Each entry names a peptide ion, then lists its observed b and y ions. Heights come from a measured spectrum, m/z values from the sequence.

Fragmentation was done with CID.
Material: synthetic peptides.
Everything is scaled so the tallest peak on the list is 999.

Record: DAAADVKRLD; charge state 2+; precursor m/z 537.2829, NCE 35
productMz=187.071, y=140, annotation=b2; productMz=247.129, y=30, annotation=y2; productMz=258.108, y=240, annotation=b3; productMz=315.700, y=100, annotation=y5^2; productMz=329.146, y=100, annotation=b4; productMz=336.172, y=10, annotation=b7^2; productMz=373.214, y=80, annotation=y6^2; productMz=403.230, y=150, annotation=y3;
productMz=408.732, y=270, annotation=y7^2; productMz=414.222, y=150, annotation=b8^2; productMz=444.173, y=589, annotation=b5; productMz=470.764, y=340, annotation=b9^2; productMz=479.769, y=999, annotation=y9^2; productMz=531.325, y=280, annotation=y4; productMz=543.241, y=20, annotation=b6; productMz=630.393, y=350, annotation=y5;
productMz=671.336, y=30, annotation=b7; productMz=745.420, y=400, annotation=y6; productMz=816.457, y=230, annotation=y7; productMz=827.437, y=30, annotation=b8; productMz=887.495, y=60, annotation=y8; productMz=940.521, y=20, annotation=b9

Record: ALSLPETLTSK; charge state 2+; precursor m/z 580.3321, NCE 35
productMz=185.128, y=80, annotation=b2; productMz=234.145, y=20, annotation=y2; productMz=272.160, y=100, annotation=b3; productMz=275.166, y=20, annotation=y5^2; productMz=335.193, y=170, annotation=y3; productMz=339.687, y=80, annotation=y6^2; productMz=385.245, y=130, annotation=b4; productMz=388.213, y=90, annotation=y7^2;
productMz=444.755, y=30, annotation=y8^2; productMz=448.277, y=60, annotation=y4; productMz=482.297, y=30, annotation=b5; productMz=488.271, y=150, annotation=y9^2; productMz=544.814, y=70, annotation=y10^2; productMz=549.324, y=70, annotation=y5; productMz=611.340, y=20, annotation=b6; productMz=678.367, y=10, annotation=y6;
productMz=712.388, y=30, annotation=b7; productMz=775.420, y=999, annotation=y7; productMz=825.472, y=160, annotation=b8; productMz=888.504, y=120, annotation=y8; productMz=926.519, y=50, annotation=b9; productMz=975.536, y=500, annotation=y9; productMz=1013.551, y=80, annotation=b10

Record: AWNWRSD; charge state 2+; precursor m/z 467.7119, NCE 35
productMz=221.077, y=60, annotation=y2; productMz=258.124, y=519, annotation=b2; productMz=339.154, y=20, annotation=y5^2; productMz=357.677, y=20, annotation=b5^2; productMz=372.167, y=80, annotation=b3; productMz=377.178, y=90, annotation=y3; productMz=401.193, y=80, annotation=b6^2; productMz=432.193, y=120, annotation=y6^2;
productMz=558.246, y=30, annotation=b4; productMz=563.257, y=250, annotation=y4; productMz=677.300, y=999, annotation=y5; productMz=714.347, y=90, annotation=b5; productMz=801.379, y=10, annotation=b6

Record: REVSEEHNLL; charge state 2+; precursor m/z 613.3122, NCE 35
productMz=434.201, y=150, annotation=b7^2; productMz=491.223, y=799, annotation=b8^2; productMz=496.288, y=30, annotation=y4; productMz=535.262, y=10, annotation=y9^2; productMz=547.765, y=999, annotation=b9^2; productMz=601.294, y=90, annotation=b5; productMz=625.330, y=10, annotation=y5; productMz=730.337, y=80, annotation=b6;
productMz=867.396, y=100, annotation=b7

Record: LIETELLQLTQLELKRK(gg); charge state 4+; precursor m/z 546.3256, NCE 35
productMz=227.175, y=135, annotation=b2; productMz=329.722, y=27, annotation=y4^2; productMz=356.218, y=27, annotation=b3; productMz=394.243, y=27, annotation=y5^2; productMz=414.922, y=108, annotation=y9^3; productMz=450.785, y=27, annotation=y6^2; productMz=457.609, y=270, annotation=y10^3; productMz=495.303, y=324, annotation=y11^3;
productMz=514.814, y=108, annotation=y7^2; productMz=532.998, y=81, annotation=y12^3; productMz=565.338, y=864, annotation=y8^2; productMz=576.012, y=27, annotation=y13^3; productMz=586.308, y=108, annotation=b5; productMz=609.695, y=81, annotation=y14^3; productMz=621.880, y=729, annotation=y9^2; productMz=652.709, y=405, annotation=y15^3;
productMz=685.909, y=999, annotation=y10^2; productMz=690.404, y=108, annotation=y16^3; productMz=699.392, y=486, annotation=b6; productMz=742.451, y=297, annotation=y11^2; productMz=798.993, y=54, annotation=y12^2; productMz=812.476, y=81, annotation=b7; productMz=863.515, y=27, annotation=y13^2; productMz=940.535, y=108, annotation=b8